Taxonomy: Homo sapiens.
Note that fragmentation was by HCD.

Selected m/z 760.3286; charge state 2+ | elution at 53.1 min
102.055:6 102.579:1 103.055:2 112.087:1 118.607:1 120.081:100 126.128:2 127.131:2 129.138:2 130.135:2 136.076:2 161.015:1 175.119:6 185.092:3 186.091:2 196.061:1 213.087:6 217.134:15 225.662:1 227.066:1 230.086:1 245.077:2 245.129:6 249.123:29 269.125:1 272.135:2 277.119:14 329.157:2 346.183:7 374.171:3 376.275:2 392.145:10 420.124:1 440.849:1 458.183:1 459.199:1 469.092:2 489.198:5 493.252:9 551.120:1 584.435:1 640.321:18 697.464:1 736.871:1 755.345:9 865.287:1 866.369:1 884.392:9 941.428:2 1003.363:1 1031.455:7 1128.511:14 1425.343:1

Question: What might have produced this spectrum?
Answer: FEDPFEDFFGNR
How sure: near certain
Lower-ranked matches: none

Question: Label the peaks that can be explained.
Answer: {"102.055": "immonium E", "112.087": "immonium R-NH3", "120.081": "immonium F", "175.119": "y1+", "185.092": "internal DP-CO", "213.087": "internal DP", "217.134": "internal PF-CO", "227.066": "internal ED-H2O", "245.077": "internal ED", "245.129": "internal PF", "249.123": "a2+", "272.135": "y2-NH3+", "277.119": "b2+", "329.157": "y3-NH3+", "346.183": "y3+", "374.171": "internal PFE", "392.145": "b3+", "489.198": "b4+", "493.252": "y4+", "640.321": "y5+", "755.345": "y6+", "884.392": "y7+", "1031.455": "y8+", "1128.511": "y9+"}